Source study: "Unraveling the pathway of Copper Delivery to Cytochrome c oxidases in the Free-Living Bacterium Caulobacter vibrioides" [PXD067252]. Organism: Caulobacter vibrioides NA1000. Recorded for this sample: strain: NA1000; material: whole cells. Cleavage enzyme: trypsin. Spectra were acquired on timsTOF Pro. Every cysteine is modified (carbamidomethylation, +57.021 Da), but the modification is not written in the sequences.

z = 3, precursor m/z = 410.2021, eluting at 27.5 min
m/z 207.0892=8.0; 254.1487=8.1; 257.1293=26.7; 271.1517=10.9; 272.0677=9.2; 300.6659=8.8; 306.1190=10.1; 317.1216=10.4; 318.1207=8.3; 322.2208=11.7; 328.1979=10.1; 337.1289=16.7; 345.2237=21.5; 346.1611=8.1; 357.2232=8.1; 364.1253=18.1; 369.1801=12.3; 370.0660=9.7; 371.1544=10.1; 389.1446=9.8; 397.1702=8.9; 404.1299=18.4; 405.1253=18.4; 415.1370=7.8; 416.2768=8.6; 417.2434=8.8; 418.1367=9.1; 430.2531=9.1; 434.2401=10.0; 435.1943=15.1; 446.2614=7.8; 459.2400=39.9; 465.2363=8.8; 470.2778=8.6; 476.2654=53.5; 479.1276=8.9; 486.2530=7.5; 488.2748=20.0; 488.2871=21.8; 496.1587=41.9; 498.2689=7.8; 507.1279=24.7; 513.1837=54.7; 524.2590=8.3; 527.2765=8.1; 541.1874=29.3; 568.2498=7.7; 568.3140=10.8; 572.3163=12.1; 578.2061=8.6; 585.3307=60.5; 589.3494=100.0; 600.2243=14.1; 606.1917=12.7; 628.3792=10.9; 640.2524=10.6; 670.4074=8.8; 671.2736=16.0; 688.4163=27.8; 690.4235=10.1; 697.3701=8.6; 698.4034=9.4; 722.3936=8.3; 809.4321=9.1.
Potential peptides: {"CQDHVLMLGR": 0.99}
Molecular formula: C50H85N17O15S2; Matched intensity: 32%; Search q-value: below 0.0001; From protein: Hypoxia transcriptional regulator FixK (fixK, A0A0H3C6K6); Location: 129-138; Neutral mass: 1227.584 Da
Peak assignments:
mz,ion
272.0677,b2-NH3
328.1979,y3-NH3
345.2237,y3
404.1299,b3
459.2400,y4-NH3
476.2654,y4
541.1874,b4
572.3163,y5-NH3
589.3494,y5
640.2524,b5
688.4163,y6